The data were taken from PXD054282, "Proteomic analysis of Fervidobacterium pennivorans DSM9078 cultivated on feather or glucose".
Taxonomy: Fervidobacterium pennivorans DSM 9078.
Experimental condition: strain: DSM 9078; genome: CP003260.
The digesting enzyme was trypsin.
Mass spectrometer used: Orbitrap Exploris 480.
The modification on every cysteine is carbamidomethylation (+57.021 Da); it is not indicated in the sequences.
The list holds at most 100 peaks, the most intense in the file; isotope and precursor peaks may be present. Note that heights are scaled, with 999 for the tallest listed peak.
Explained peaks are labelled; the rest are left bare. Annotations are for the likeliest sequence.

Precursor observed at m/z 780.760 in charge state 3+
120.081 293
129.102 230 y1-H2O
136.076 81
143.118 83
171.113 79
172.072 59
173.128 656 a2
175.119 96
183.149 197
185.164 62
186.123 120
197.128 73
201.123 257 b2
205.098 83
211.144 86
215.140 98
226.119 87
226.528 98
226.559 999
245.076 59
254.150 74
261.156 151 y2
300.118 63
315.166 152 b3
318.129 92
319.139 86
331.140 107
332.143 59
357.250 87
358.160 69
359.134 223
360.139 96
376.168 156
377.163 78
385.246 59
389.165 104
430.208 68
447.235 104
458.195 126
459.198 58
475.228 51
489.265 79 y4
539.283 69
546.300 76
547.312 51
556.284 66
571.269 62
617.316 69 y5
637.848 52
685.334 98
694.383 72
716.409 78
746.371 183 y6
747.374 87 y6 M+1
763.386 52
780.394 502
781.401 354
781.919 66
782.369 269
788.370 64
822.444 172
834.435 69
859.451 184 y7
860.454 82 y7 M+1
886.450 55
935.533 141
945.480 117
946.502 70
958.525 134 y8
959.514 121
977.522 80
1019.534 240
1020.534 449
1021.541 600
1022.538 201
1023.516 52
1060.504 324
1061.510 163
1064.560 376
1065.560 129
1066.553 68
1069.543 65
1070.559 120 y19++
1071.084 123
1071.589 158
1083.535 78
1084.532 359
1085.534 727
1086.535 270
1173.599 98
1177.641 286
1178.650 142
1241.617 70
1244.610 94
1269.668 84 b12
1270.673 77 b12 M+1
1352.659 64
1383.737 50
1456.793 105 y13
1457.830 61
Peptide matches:
1) SINVDEIIGKEAIVIEQIDNK (confident)
Formula: C102H174N26O36 | Monoisotopic mass: 2339.2584 Da | Share of listed intensity explained: 18% | Protein match: Membrane protein implicated in regulation of membrane protease activity (Ferpe_0944, H9UC11) | Taxon: Fervidobacterium pennivorans | Precursor neutral mass: 2339.258 Da | Residues whose order the peaks leave open: S1-I2, V4-I8, G9-A12, I18-D19, N20-K21